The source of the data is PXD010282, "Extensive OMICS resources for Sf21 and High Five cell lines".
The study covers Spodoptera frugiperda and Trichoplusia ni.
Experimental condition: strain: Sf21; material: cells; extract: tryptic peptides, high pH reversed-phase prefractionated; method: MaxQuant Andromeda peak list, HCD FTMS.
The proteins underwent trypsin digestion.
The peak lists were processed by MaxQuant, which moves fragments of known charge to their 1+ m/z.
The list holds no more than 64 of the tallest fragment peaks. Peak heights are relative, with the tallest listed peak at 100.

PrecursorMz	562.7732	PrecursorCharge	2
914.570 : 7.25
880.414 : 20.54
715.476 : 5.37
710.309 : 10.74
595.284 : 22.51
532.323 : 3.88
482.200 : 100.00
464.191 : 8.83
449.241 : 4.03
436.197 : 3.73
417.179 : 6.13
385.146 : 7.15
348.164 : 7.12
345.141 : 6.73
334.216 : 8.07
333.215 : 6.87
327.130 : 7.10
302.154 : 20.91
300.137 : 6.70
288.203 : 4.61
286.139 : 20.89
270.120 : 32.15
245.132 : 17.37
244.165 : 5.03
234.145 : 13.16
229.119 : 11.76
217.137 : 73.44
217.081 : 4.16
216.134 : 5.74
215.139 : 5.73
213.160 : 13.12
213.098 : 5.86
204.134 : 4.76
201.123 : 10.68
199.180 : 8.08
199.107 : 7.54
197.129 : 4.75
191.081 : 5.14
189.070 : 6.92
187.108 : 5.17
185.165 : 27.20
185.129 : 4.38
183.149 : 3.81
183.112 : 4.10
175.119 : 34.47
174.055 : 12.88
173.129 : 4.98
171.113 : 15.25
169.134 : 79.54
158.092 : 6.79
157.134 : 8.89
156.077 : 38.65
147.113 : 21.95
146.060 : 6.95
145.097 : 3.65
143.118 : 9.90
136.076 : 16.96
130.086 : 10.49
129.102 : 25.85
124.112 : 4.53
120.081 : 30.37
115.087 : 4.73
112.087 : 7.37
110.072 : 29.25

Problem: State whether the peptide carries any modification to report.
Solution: No modification to report.

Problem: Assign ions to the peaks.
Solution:
110.072 imm. H
143.118 internal GL-CO
156.077 y1
171.113 internal GL
189.070 internal MG
201.123 internal LD-CO
213.098 y2
217.137 a2
229.119 internal LD
245.132 b2
270.120 y3
286.139 internal GLD
302.154 b3
327.130 internal PDGG
385.146 y4
417.179 internal MGLD
464.191 y5-H2O
482.200 y5
595.284 y6
710.309 y7
880.414 y9

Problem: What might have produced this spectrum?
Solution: IMGLDLPDGGH
Confidence in the match: 99%

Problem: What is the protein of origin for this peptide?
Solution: Serine hydroxymethyltransferase (LOC118264377, A0A9R0CXL6, Spodoptera frugiperda), residues 174 to 184; the same sequence is also encoded elsewhere (other genes: 2).

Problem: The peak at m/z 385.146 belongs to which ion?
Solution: m/z 385.146 is identified as y4, representing the last 4 residues (DGGH), charge 1+.

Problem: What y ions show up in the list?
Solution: y1, y2, y3, y4, y5, y6, y7 and y9.

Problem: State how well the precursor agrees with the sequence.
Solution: theoretical_mz=562.7739; error=-1.2 ppm.